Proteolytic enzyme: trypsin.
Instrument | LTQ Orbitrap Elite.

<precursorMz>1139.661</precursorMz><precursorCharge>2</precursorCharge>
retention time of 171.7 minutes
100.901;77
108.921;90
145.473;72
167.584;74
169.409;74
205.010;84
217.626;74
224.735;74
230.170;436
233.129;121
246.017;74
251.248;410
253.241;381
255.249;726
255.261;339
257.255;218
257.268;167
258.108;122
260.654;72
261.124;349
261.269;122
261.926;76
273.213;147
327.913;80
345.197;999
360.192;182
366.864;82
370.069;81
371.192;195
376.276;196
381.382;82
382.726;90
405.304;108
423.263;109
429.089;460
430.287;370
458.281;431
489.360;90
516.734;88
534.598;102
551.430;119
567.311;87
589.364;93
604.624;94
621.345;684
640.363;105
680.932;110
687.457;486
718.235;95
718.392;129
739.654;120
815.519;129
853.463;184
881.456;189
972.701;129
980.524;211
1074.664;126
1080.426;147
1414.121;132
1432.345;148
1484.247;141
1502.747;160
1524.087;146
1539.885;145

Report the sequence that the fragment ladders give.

Precursor at m/z 1139.661 and 2+, hence neutral mass 2277.307 Da.

y ions read from the C-terminal end; the starting point is water plus a proton (19.018):
y1 376.276: +357.258 = K(+229.16)
y2 489.360: +113.084 = L/I
y4 687.457: +198.097 = a gap that may be P + T (this step gives no order)
y5 815.519: +128.062 = Q
Remainder from the last y ion to MH+: 1462.80 = residues left unassigned

b series, read from the N-terminus, starting from a proton (1.007):
b1 345.197: +344.190 = D with the terminal +229.16
b2 458.281: +113.084 = L/I
b3 621.345: +163.064 = Y
b4 718.392: +97.047 = P
b5 881.456: +163.064 = Y
b6 980.524: +99.068 = V

The complement of y 815.519 lies 483.28 from b 980.524: residues left unassigned

Combined: [+229.1629]-DLYPYV[gap 483.28]Q[gap 198.097]LK[+229.1629]. These steps give only the mass of each gap. L is written for L/I.

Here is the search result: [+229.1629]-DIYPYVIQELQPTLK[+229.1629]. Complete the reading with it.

- IQEL: calculated 483.269, observed 483.28
- PT: calculated 198.100, observed 198.097
Its calculated mass is 2277.303 Da, and the precursor gives 2277.307.

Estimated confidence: 99%
Peak labels:
whole tag 230.170
b1 345.197
PYV internal 360.192
IQE internal 371.192
y1 376.276
a2 430.287
b2 458.281
y2 489.360
b3 621.345
y4 687.457
b4 718.392
y5 815.519
a5 853.463
b5 881.456
b6 980.524